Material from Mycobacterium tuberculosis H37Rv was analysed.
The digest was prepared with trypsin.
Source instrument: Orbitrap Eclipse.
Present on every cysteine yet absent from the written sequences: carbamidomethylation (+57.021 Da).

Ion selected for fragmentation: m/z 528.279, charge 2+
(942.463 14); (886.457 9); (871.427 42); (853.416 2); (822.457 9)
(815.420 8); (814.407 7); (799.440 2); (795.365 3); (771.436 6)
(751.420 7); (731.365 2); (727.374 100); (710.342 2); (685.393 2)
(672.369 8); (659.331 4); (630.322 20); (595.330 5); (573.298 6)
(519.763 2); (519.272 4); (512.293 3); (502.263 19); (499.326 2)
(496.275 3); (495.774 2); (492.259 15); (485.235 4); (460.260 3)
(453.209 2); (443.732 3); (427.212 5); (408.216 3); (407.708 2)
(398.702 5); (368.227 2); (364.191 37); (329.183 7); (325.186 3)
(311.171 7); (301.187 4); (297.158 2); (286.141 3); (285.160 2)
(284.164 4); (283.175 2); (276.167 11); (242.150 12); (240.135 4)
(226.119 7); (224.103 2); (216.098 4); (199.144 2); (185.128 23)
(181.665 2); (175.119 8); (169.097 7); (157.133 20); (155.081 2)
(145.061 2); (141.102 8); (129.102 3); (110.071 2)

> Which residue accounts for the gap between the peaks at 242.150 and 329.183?
gap=87.033; residue=serine (S); residue mass=87.032

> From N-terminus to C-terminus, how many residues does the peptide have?
A total of 11 residues.

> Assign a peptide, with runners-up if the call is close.
LAGSPGAPETR, 99%

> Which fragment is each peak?
175.119 -> y1, 276.167 -> y2, 502.263 -> y4, 573.298 -> y5, 630.322 -> y6, 727.374 -> y7, 364.191 -> y7(2+), 814.407 -> y8, 407.708 -> y8(2+), 871.427 -> y9, 942.463 -> y10, 185.128 -> b2, 242.150 -> b3, 329.183 -> b4, 485.235 -> y4-17, 710.342 -> y7-17, 398.702 -> y8-18(2+), 853.416 -> y9-18, 427.212 -> y9-18(2+), 311.171 -> b4-18, 157.133 -> a2, 301.187 -> a4, 519.272 -> prec-18(2+), 519.763 -> prec-17(2+), 141.102 -> int(AP-28), 145.061 -> int(GS), 155.081 -> int(PG), 169.097 -> int(AP), 216.098 -> int(AGS), 226.119 -> int(PGA)

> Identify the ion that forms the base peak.
The annotation at m/z 727.374 is y7, which stands for the last 7 residues (PGAPETR), charge 1+.

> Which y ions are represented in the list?
y1, y2, y4, y5, y6, y7, y8, y9 and y10.